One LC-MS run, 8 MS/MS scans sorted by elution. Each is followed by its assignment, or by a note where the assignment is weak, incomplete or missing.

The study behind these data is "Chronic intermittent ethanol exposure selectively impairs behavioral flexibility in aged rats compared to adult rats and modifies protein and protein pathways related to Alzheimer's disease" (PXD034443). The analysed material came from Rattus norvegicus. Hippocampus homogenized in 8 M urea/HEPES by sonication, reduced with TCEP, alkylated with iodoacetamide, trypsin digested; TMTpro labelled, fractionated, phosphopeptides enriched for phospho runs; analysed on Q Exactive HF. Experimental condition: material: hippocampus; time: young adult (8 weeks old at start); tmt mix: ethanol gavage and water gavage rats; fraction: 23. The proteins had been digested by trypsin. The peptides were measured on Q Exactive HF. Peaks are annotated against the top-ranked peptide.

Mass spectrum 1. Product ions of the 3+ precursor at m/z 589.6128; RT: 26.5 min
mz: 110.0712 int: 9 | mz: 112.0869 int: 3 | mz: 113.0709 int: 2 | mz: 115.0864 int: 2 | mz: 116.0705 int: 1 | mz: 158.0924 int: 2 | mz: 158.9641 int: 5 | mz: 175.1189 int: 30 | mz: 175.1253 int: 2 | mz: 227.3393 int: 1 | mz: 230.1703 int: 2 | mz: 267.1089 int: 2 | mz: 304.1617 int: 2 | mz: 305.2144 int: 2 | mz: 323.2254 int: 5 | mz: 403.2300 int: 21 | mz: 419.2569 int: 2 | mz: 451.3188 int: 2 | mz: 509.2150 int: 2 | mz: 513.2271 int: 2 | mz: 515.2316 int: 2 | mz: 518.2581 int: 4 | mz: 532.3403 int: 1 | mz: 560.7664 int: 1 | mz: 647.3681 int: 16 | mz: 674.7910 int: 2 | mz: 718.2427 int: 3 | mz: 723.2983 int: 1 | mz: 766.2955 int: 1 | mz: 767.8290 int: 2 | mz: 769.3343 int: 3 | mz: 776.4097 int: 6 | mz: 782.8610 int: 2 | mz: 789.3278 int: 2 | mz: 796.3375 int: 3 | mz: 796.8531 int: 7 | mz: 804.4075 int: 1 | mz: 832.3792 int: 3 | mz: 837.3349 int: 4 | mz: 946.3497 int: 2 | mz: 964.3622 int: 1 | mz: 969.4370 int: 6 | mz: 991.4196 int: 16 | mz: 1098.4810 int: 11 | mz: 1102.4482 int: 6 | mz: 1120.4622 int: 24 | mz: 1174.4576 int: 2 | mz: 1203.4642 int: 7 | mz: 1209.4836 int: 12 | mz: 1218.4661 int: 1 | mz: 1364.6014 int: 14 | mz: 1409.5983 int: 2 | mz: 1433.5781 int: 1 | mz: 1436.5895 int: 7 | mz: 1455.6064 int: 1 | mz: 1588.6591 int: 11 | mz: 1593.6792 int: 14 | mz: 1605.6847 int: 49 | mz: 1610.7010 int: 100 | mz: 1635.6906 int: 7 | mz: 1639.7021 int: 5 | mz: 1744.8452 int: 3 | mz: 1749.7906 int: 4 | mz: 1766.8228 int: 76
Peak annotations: 175.1189 = y1 +R; 304.1617 = y2 +E; 403.2300 = y3 +V; 518.2581 = y4 +D; 832.3792 = y7 +ANE; 969.4370 = y8 +H; 1120.4622 = y9 +E[Cation:Na]; 674.7910 = y11^2 +ID; 419.2569 = b1 +[TMTpro]-N; 532.3403 = b2 +I; 647.3681 = b3 +D; 560.7664 = b7^2; 1364.6014 = b9 +ED; 796.8531 = b11^2 +VE; 158.0924 = y1-NH3; 1102.4482 = y9-H2O; 1218.4661 = y10-NH3; 1766.8228 = precursor; 110.0712 = H immonium; 112.0869 = R-NH3 immonium; 305.2144 = cleaved tag
Best hit: [TMTpro]-NIDEHANEDVER with a sodium ion in place of a proton (+21.982 Da); the site is not settled
Probability correct: 90%
Competing matches: none

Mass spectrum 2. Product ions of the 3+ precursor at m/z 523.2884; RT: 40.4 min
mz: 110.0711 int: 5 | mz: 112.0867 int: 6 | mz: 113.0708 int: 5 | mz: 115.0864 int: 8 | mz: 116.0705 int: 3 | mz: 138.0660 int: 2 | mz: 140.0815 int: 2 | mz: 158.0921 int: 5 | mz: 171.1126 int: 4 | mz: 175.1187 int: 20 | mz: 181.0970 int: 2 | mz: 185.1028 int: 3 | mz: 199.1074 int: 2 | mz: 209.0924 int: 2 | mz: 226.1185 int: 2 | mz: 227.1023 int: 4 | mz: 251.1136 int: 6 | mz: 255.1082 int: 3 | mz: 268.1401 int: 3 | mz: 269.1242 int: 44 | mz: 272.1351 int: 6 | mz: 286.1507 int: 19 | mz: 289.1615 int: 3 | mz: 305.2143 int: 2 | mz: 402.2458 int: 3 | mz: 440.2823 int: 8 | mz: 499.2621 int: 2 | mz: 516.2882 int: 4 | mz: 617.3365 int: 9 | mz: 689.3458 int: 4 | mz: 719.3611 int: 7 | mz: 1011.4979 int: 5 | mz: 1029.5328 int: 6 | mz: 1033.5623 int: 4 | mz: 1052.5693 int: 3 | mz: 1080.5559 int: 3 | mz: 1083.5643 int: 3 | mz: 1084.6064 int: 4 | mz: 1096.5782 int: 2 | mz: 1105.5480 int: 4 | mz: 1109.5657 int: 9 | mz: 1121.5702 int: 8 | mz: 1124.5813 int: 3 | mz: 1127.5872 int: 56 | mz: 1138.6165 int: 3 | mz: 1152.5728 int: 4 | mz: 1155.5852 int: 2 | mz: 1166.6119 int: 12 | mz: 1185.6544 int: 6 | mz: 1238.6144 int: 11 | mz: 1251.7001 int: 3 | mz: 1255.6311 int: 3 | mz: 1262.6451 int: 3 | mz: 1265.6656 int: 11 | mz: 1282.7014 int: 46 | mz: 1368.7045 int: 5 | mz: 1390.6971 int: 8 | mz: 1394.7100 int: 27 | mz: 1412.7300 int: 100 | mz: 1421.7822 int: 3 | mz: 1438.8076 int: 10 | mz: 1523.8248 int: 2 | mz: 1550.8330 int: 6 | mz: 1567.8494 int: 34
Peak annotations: 175.1187 = y1 +R; 289.1615 = y2 +N; 402.2458 = y3 +L; 516.2882 = y4 +N; 617.3365 = y5 +T; 1052.5693 = b6; 1166.6119 = b7 +N; 158.0921 = y1-NH3; 272.1351 = y2-NH3; 499.2621 = y4-NH3; 1138.6165 = a7; 1567.8494 = precursor; 112.0867 = R-NH3 immonium; 305.2143 = cleaved tag
Best hit: [TMTpro]-ERPTYTNLNR
Probability correct: 90%
Competing matches: none
Modifications: a TMTpro tag on the N-terminus
Molecular formula: C61[13C]7H111N19[15N]2O21
Calculated monoisotopic mass: 1566.8439 Da
Intensity explained: 18%
Bonds covered: 5 of 9

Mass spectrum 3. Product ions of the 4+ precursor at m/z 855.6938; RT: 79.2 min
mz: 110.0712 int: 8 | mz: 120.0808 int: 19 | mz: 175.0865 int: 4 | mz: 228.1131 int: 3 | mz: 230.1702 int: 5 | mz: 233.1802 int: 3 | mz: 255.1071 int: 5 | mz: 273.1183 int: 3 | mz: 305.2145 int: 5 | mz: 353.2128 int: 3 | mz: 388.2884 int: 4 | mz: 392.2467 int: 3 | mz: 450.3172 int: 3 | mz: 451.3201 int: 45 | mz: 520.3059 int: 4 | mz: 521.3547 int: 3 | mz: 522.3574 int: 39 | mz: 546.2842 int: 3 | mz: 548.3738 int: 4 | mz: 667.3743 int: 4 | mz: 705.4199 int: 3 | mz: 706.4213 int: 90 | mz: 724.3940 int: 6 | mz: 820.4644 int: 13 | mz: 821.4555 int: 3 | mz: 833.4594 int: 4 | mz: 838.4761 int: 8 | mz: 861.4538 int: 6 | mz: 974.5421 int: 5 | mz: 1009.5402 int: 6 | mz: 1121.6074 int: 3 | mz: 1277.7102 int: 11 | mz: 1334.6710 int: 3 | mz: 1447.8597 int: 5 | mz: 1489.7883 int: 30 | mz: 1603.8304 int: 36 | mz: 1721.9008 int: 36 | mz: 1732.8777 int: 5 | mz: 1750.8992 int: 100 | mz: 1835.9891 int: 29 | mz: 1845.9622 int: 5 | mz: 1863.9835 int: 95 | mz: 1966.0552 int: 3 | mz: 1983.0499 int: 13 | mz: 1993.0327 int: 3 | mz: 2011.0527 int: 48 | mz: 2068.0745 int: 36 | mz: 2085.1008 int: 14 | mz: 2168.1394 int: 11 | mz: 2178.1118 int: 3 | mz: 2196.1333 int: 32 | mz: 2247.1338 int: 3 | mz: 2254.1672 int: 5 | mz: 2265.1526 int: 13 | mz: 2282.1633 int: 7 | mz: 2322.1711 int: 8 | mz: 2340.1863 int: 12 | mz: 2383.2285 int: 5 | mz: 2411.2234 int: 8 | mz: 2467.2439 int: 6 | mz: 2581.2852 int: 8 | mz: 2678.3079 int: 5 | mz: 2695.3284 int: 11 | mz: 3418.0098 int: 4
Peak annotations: 451.3201 = y1 +K[TMTpro]; 522.3574 = y2 +A; 838.4761 = y4 +NW[Oxidation]; 1009.5402 = y6 +GN; 392.2467 = b1 +[TMTpro]-S; 520.3059 = b3 +GA; 667.3743 = b4 +F; 724.3940 = b5 +G; 861.4538 = b6 +H; 974.5421 = b7 +L; 1121.6074 = b8 +F; 1277.7102 = b9 +R; 1489.7883 = b11 +PD; 1603.8304 = b12 +N; 1750.8992 = b13 +F; 1863.9835 = b14 +I; 2011.0527 = b15 +F; 2068.0745 = b16 +G; 2196.1333 = b17 +Q; 2340.1863 = b19 +SG; 2411.2234 = b20 +A; 706.4213 = y3-H2O; 820.4644 = y4-H2O; 821.4555 = y4-NH3; 1334.6710 = y10-H2O; 1732.8777 = b13-H2O; 1845.9622 = b14-H2O; 1993.0327 = b15-H2O; 2178.1118 = b17-H2O; 2265.1526 = b18-H2O; 2322.1711 = b19-H2O; 2678.3079 = b23-H2O; 833.4594 = a6; 1835.9891 = a14; 1983.0499 = a15; 2168.1394 = a17; 2383.2285 = a20; 255.1071 = int. GQS-H2O; 273.1183 = int. GQS; 110.0712 = H immonium; 120.0808 = F immonium; 305.2145 = cleaved tag
Best hit: [TMTpro]-SGAFGHLFRPDNFIFGQSGAGNNW[Oxidation]AK[TMTpro]
Probability correct: 75%
Competing matches: none

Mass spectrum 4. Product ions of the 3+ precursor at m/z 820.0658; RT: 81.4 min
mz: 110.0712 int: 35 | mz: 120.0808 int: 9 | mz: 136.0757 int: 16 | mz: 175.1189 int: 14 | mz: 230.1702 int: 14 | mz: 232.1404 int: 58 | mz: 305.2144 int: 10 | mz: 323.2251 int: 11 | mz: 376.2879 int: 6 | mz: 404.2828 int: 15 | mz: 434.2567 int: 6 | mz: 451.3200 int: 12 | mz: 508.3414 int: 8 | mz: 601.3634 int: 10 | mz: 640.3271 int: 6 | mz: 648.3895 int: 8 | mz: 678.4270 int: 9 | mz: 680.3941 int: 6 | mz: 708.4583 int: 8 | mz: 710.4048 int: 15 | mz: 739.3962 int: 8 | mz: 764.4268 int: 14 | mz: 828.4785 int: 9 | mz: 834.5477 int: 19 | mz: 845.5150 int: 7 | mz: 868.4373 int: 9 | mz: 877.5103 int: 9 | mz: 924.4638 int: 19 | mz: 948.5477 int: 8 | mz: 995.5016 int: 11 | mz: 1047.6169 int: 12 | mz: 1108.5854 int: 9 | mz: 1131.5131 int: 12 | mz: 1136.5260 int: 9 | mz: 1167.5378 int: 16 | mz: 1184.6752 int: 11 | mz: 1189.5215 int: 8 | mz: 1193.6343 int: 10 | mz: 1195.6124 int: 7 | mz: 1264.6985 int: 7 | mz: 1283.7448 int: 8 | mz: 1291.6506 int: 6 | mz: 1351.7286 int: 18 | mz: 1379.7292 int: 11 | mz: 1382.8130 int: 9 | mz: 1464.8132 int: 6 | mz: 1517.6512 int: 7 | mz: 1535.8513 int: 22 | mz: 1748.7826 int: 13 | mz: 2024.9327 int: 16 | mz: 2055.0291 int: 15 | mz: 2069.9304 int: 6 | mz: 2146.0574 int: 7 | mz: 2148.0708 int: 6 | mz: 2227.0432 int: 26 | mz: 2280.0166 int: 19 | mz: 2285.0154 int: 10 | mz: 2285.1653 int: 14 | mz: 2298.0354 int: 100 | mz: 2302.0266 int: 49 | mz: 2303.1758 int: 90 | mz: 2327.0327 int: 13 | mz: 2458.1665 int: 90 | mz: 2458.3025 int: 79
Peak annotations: 175.1189 = y1 +R; 232.1404 = y2 +G; 1167.5378 = y11; 1748.7826 = y16; 2024.9327 = y18 +YI; 434.2567 = b1 +[TMTpro]-E; 710.4048 = b3 +YI; 1291.6506 = b8; 2227.0432 = b17; 2458.1665 = precursor; 120.0808 = F immonium; 136.0757 = Y immonium; 305.2144 = cleaved tag
Best hit: [TMTpro]-EYIPTVFDNYSAQSAVDGR, carrying a sodium ion in place of a proton (+21.982 Da) at an undetermined site
Probability correct: 35%
Competing matches: none

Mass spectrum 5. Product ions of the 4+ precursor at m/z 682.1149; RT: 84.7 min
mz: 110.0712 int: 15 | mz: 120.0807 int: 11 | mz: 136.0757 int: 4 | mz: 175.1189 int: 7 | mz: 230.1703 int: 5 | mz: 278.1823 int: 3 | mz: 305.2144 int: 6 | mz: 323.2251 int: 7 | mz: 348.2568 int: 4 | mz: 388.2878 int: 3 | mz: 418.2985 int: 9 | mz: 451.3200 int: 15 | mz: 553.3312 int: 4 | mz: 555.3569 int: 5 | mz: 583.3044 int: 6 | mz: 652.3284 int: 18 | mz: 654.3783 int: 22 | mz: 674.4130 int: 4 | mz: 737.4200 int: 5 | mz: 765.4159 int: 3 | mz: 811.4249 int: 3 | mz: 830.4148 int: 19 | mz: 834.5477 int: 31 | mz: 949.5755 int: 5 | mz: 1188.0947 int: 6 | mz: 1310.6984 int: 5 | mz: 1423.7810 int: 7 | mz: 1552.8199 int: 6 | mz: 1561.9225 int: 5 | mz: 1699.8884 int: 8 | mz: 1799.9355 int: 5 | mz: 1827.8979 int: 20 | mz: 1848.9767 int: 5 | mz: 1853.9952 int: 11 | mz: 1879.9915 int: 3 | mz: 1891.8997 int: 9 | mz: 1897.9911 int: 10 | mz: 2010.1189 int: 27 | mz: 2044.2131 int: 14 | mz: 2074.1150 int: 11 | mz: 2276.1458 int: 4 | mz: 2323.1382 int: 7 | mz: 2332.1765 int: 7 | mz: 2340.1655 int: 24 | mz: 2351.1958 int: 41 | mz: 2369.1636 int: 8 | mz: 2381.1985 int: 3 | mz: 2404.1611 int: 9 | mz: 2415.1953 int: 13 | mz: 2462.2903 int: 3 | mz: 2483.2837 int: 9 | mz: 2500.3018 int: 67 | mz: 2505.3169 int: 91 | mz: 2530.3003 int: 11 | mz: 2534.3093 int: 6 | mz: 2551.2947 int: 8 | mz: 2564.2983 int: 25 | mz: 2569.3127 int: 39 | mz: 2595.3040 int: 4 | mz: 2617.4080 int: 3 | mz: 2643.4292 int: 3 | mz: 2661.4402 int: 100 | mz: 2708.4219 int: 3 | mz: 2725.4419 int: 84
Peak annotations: 175.1189 = y1 +R; 834.5477 = y4 +INK[TMTpro]; 949.5755 = y5 +D; 1561.9225 = y11; 2074.1150 = y15; 652.3284 = b3 +[TMTpro]-MTD; 765.4159 = b4 +I; 1891.8997 = b14; 2010.1189 = y15-CH4SO; 1827.8979 = b14-CH4SO; 2534.3093 = b17-NH3; 737.4200 = a4; 2725.4419 = precursor; 305.2144 = cleaved tag
Best hit: [TMTpro]-MTDIM[Oxidation]TEGITIVEDINK[TMTpro]R, carrying a sodium ion in place of a proton (+21.982 Da) at an undetermined site
Probability correct: 40%
Competing matches: none

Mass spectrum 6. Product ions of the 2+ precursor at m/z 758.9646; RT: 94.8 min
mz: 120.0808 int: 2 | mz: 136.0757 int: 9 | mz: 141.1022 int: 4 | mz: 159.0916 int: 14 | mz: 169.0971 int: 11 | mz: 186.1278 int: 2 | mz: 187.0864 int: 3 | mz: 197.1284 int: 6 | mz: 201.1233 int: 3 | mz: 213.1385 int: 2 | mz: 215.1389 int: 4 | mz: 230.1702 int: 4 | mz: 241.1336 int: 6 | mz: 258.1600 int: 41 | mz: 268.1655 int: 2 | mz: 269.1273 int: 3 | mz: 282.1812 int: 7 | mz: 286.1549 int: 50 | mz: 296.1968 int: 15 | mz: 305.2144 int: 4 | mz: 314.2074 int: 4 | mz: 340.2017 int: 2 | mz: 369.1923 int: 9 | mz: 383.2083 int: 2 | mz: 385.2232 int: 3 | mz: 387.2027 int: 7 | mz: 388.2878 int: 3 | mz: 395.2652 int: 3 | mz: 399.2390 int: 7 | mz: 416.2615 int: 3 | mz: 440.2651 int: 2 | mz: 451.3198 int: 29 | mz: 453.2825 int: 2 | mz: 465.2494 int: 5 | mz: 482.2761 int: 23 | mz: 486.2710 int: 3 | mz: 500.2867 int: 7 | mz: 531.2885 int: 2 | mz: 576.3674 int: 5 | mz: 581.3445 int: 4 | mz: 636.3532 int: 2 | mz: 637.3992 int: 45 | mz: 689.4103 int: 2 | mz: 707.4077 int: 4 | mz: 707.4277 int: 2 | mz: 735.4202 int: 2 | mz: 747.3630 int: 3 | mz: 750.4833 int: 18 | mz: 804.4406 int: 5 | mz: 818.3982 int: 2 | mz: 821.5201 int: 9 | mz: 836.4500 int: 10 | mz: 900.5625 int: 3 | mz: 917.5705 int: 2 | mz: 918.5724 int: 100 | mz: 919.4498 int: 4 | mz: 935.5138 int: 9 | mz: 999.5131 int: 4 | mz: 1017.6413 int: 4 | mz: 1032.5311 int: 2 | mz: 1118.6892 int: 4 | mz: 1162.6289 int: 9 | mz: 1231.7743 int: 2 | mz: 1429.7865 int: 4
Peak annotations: 451.3198 = y1 +K[TMTpro]; 637.3992 = y2 +W; 750.4833 = y3 +I; 821.5201 = y4 +A; 918.5724 = y5 +P; 1017.6413 = y6 +V; 1118.6892 = y7 +T; 1231.7743 = y8 +I; 286.1549 = b2 +WV; 399.2390 = b3 +I; 500.2867 = b4 +T; 482.2761 = b4-H2O; 581.3445 = b5-H2O; 258.1600 = a2; 141.1022 = int. PA-CO; 169.0971 = int. PA; 197.1284 = int. VP; 201.1233 = int. TV; 215.1389 = int. IT; 268.1655 = int. VPA; 282.1812 = int. PAI; 296.1968 = int. VIT-H2O; 314.2074 = int. VIT; 159.0916 = W immonium; 305.2144 = cleaved tag
Best hit: WVITVPAIWK[TMTpro]
Probability correct: 80%
Competing matches: WVLTVPAIWK[TMTpro] [20%]

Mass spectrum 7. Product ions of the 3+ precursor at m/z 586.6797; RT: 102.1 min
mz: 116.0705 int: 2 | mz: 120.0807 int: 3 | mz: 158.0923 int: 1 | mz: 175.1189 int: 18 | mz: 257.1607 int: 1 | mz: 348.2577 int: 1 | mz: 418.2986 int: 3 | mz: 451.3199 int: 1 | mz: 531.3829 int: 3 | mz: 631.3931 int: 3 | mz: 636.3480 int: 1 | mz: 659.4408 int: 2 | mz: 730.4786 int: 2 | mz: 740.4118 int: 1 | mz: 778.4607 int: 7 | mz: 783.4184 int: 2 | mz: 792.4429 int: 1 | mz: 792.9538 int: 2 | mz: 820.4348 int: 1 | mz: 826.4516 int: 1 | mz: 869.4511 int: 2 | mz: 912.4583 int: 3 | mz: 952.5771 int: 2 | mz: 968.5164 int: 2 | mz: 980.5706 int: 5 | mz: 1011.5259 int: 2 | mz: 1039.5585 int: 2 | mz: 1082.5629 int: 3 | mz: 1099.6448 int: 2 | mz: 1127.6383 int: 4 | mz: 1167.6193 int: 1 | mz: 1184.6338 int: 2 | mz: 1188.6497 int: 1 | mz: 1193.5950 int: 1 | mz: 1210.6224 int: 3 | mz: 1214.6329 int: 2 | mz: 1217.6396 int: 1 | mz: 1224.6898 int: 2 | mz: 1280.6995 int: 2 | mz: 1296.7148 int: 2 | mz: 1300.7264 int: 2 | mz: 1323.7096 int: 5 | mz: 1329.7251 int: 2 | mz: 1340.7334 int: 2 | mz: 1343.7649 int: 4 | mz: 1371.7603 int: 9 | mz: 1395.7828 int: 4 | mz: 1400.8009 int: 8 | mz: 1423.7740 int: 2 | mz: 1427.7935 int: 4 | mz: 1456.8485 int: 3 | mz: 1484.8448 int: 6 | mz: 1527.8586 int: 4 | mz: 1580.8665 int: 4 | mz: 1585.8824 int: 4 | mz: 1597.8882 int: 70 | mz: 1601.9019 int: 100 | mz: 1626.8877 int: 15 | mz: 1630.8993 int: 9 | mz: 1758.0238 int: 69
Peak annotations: 175.1189 = y1 +R; 631.3931 = y5; 778.4607 = y6 +F; 1340.7334 = y11; 418.2986 = b1 +[TMTpro]-I; 531.3829 = b2 +L; 659.4408 = b3 +Q; 730.4786 = b4 +A; 980.5706 = b6 +VE[Cation:Na]; 1127.6383 = b7 +F; 1224.6898 = b8 +P; 1371.7603 = b9 +F; 1484.8448 = b10 +L; 158.0923 = y1-NH3; 257.1607 = y2-NH3; 912.4583 = y7-NH3; 1011.5259 = y8-NH3; 1082.5629 = y9-NH3; 1210.6224 = y10-NH3; 1323.7096 = y11-NH3; 952.5771 = a6; 1099.6448 = a7; 1343.7649 = a9; 1456.8485 = a10; 1758.0238 = precursor; 120.0807 = F immonium
Best hit: [TMTpro]-ILQAVEFPFLVR plus a sodium ion in place of a proton (+21.982 Da), site not determined
Probability correct: 90%
Competing matches: none
Organism: Rattus norvegicus

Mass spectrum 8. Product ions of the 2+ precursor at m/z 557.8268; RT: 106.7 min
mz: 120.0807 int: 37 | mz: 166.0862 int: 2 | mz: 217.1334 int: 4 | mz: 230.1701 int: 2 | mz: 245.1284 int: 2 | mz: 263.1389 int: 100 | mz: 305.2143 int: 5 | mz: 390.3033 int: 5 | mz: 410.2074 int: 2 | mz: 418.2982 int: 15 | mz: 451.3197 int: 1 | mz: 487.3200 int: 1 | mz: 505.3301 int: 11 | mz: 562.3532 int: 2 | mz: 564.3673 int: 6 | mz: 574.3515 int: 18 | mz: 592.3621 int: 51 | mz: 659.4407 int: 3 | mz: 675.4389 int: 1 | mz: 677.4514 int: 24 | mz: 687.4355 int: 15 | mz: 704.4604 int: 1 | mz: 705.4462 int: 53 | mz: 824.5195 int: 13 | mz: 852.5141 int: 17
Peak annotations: 166.0862 = y1 +F; 263.1389 = y2 +P; 410.2074 = y3 +F; 418.2982 = b1 +[TMTpro]-L; 505.3301 = b2 +S; 592.3621 = b3 +S; 705.4462 = b4 +L; 852.5141 = b5 +F; 245.1284 = y2-H2O; 487.3200 = b2-H2O; 574.3515 = b3-H2O; 687.4355 = b4-H2O; 390.3033 = a1; 564.3673 = a3; 677.4514 = a4; 824.5195 = a5; 120.0807 = F immonium; 305.2143 = cleaved tag
Best hit: [TMTpro]-LSSLFPF
Probability correct: 99%
Competing matches: none
Modifications: a TMTpro tag on the N-terminus
Molecular formula: C49[13C]7H84N8[15N]2O13
Calculated monoisotopic mass: 1113.6395 Da
Intensity explained: 96%
Bonds covered: 6 of 6
Organism: Rattus norvegicus